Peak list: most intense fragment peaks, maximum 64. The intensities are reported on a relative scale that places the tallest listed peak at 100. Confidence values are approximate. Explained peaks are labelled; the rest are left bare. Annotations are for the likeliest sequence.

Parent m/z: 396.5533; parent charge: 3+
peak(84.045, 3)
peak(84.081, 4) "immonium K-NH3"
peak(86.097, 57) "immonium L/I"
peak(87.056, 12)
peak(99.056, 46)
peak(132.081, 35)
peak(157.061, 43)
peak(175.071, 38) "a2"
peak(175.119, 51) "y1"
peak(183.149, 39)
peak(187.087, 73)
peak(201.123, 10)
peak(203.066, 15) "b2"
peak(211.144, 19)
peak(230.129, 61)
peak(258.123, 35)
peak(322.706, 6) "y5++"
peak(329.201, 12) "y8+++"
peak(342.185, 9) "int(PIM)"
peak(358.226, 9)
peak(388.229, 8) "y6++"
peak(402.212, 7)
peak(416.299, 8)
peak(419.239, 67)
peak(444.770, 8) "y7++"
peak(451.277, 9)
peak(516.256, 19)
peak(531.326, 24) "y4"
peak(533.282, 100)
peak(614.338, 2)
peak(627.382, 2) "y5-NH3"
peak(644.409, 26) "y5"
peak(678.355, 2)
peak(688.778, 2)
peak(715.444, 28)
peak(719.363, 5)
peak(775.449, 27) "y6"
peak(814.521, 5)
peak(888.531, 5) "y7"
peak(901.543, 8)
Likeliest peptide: SDPIMLLKDR
Certainty: 99%
Modifications: none | Calculated monoisotopic mass: 1186.6380 Da | Precursor mass error: +0.1 ppm | Share of listed intensity explained: 31% | Bond coverage: 6 of 9 | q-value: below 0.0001 | Taxon: Mus musculus | Order taken from the database: S1-D2, L7-D9

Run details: Sample from Mus musculus. Experimental condition: material: nuclear extract; extract: GFP-trap immunoprecipitate. The digestion used trypsin. Fragmentation by HCD; spectra measured on Q Exactive HF-X.